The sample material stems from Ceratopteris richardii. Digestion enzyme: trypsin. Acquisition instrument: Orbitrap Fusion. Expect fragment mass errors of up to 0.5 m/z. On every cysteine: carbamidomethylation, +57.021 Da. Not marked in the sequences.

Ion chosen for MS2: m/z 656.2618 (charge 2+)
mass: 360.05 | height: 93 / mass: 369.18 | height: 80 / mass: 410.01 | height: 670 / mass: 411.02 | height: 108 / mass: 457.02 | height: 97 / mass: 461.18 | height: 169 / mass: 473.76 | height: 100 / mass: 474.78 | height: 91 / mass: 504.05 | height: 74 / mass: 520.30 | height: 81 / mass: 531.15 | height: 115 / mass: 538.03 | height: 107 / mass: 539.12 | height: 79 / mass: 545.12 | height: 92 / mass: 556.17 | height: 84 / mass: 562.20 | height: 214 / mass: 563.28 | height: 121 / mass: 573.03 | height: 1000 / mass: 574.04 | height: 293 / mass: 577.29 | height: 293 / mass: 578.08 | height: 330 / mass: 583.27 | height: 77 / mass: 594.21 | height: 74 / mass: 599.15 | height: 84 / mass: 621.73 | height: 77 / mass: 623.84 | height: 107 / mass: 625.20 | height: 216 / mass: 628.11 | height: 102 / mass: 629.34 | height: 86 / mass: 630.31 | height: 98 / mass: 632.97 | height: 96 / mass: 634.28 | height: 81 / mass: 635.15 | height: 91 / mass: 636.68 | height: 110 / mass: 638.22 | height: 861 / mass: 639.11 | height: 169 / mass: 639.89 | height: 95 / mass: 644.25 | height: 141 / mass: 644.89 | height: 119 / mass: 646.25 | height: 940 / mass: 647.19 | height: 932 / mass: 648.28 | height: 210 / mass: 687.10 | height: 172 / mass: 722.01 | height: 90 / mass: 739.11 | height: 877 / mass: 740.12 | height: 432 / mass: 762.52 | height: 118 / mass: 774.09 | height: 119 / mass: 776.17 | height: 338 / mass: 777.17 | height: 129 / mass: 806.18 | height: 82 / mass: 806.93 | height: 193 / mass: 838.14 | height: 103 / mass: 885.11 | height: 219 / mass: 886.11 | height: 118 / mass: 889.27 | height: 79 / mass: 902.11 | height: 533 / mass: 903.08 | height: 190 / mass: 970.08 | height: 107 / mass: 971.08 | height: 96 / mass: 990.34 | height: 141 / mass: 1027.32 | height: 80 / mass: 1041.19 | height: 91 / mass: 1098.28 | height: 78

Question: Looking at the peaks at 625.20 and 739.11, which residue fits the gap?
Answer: The separation is 113.91, consistent with asparagine (N) at residue mass 114.04.

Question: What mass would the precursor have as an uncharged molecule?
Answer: Computed: 1310.509 Da. Method: (m/z − 1.00728) × 2.

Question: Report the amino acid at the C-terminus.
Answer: M = methionine.

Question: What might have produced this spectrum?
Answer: DDENVNSQPFM[Oxidation]
Chance of being right: 99%
Not ruled out: -

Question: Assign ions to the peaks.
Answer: y3 (410.01); y4 (538.03); y5 (625.20); y6 (739.11); y7 (838.14); b3 (360.05); b5 (573.03); b6 (687.10); b7 (774.09); b8 (902.11); b4-NH3 (457.02); a5 (545.12); y3 M+1 (411.02); b5 M+1 (574.04); y6 M+1 (740.12); b8 M+1 (903.08)

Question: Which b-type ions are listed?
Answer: b3, b5, b6, b7 and b8.